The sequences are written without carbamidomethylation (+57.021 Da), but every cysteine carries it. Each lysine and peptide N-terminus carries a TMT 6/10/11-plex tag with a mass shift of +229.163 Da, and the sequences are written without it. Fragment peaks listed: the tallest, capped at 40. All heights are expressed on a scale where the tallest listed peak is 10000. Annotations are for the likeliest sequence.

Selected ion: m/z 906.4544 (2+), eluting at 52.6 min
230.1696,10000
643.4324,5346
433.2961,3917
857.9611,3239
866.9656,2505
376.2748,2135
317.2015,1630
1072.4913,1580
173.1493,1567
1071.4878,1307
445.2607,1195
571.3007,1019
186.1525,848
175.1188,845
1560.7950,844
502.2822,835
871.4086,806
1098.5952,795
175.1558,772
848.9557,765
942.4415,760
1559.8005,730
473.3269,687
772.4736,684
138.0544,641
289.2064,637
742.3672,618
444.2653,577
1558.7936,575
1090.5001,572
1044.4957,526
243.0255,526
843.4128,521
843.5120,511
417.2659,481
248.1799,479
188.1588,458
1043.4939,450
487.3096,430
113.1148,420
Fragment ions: cleaved tag = 230.1696; a1 = 289.2064; b1 = 317.2015; y1 = 376.2748; a2 = 417.2659; y2 = 433.2961; b2 = 445.2607; b3 = 502.2822; b4-H3PO4 = 571.3007; y4 = 643.4324; b6-H3PO4 = 742.3672; y5 = 772.4736; y6 = 843.5120; b7-H3PO4 = 871.4086; b8-H3PO4 = 942.4415; b9-H3PO4 = 1071.4878; b9-H3PO4 isotope = 1072.4913
Top hit: SQGS[+79.9663]GNEAEPLGK
Reliability: confident, 99%
Also possible: nothing close
Mods: phosphorylation on S4
Theoretical neutral mass: 1810.8868 Da
Error: +4.1 ppm
Bond coverage: 8 of 12
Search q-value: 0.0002
Source protein: SPATS2-like protein (SPATS2L, Q9NUQ6)
Position in protein: 452-464
Precursor neutral mass: 1810.894 Da

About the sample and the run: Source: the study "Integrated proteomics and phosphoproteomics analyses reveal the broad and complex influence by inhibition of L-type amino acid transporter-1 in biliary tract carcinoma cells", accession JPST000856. Sample organism: Homo sapiens. Sample details: strain: HuCCT1; material: biliary tract cancer cells; extract: IMAC phosphopeptide enrichment. Digestion enzyme: trypsin. Acquired on Q Exactive.